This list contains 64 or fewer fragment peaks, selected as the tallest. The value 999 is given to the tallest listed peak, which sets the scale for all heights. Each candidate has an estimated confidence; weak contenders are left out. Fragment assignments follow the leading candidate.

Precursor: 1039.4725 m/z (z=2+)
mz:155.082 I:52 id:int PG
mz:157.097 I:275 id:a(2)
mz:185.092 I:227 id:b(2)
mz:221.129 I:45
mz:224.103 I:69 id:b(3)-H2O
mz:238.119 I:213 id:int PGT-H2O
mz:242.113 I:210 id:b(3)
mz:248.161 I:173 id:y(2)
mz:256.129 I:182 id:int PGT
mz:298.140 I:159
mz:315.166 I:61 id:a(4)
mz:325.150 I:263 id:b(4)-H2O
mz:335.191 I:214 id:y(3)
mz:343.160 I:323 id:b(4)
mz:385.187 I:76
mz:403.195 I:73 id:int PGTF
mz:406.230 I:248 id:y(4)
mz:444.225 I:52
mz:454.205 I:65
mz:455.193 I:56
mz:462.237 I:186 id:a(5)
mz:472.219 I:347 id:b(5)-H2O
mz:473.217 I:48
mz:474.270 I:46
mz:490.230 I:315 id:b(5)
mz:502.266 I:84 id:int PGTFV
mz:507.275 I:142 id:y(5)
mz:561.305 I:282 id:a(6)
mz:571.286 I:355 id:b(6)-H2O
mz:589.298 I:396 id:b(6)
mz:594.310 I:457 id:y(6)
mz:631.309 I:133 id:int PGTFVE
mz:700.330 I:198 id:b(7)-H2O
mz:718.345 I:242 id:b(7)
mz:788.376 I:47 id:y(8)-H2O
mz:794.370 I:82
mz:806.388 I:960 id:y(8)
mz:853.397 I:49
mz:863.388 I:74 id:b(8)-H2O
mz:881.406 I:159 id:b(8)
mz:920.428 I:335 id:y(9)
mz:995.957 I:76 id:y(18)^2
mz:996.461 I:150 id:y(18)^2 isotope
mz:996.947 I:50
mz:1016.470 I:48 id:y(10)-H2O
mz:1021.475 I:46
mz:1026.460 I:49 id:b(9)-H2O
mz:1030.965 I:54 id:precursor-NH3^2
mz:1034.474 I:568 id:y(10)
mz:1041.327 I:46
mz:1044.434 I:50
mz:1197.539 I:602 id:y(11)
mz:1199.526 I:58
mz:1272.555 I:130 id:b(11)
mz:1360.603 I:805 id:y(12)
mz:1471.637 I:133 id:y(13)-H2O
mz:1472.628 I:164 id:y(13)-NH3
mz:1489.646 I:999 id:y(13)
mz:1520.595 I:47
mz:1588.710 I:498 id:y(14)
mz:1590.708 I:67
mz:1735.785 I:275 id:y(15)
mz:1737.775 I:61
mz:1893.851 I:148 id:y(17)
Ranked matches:
  SPGTFVEYYNNPDSTASTK, probability 0.99
Formula: C91H132N22O34; Monoisotopic mass: 2076.9276 Da; Backbone bonds with an ion: 16 of 18; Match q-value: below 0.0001; Organism: Paracoccus denitrificans; Observed mass: 2076.930 Da; Order taken from the database: P12-D13, T18-K19

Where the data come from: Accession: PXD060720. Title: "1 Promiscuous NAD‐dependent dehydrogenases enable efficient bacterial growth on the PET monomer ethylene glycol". The sample was sourced from Paracoccus denitrificans SD1. Conditions of this sample: material: cells. For digestion, trypsin was used. The instrument was Orbitrap Exploris 480, and the fragmentation method was HCD.